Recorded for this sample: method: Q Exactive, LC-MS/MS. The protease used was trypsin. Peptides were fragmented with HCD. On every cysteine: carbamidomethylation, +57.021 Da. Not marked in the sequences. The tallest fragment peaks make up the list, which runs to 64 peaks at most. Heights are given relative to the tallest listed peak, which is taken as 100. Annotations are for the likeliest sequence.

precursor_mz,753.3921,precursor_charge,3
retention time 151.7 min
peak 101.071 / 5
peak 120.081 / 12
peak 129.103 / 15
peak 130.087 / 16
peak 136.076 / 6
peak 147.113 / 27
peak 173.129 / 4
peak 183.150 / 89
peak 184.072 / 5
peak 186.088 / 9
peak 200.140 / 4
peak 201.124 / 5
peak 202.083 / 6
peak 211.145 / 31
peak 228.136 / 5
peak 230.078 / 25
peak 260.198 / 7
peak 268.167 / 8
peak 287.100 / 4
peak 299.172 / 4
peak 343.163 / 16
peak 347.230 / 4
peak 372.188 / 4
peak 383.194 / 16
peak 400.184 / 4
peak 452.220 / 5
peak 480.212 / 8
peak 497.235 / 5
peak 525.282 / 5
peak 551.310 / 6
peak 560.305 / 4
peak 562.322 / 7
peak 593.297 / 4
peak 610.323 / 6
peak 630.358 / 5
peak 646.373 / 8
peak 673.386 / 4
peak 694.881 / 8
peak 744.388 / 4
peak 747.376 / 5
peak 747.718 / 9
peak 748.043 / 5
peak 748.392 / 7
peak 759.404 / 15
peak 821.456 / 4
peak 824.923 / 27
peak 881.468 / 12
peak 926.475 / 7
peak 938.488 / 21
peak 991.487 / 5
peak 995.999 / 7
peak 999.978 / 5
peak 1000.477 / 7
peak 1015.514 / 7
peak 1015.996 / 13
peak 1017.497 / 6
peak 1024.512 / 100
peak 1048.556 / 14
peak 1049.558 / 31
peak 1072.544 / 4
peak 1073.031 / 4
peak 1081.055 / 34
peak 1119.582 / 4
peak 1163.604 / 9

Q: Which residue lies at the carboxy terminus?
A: It is lysine (K).

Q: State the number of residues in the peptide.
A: Peptide length = 20 residues.

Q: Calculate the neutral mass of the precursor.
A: Evaluating 3 × (m/z − 1.00728) gives 2257.154 Da.

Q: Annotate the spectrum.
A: {"147.113": "y1", "260.198": "y2", "347.230": "y3", "562.322": "y5", "630.358": "y11²⁺", "694.881": "y12²⁺", "759.404": "y13²⁺", "824.923": "y14²⁺", "881.468": "y15²⁺", "938.488": "y16²⁺", "995.999": "y17²⁺", "1024.512": "y18²⁺", "1081.055": "y19²⁺", "211.145": "b2", "268.167": "b3", "383.194": "b4", "497.235": "b5", "610.323": "b6", "999.978": "b18²⁺", "129.103": "y1-H2O", "130.087": "y1-NH3", "1015.514": "y18-H2O²⁺", "1015.996": "y18-NH3²⁺", "1072.544": "y19-NH3²⁺", "480.212": "b5-NH3", "593.297": "b6-NH3", "183.150": "a2", "747.718": "p-NH3³⁺", "173.129": "internal VT-CO", "184.072": "internal NS-H2O", "200.140": "internal NL-CO", "201.124": "internal VT", "202.083": "internal NS", "228.136": "internal NL", "230.078": "internal DN", "287.100": "internal GDN", "343.163": "internal DNL", "400.184": "internal LGDN", "101.071": "imm(Q)", "1000.477": "b18²⁺ iso1"}

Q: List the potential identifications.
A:
1. PLGDNLMEENIRQSVTNSIK	secure, 99%

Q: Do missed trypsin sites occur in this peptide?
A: After R12; 1 in total.

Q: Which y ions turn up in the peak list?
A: y1, y2, y3, y5, y11, y12, y13, y14, y15, y16, y17, y18 and y19.

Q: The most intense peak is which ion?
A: m/z 1024.512 is assigned as y18²⁺, that is, the last 18 residues (GDNLMEENIRQSVTNSIK), charge 2+.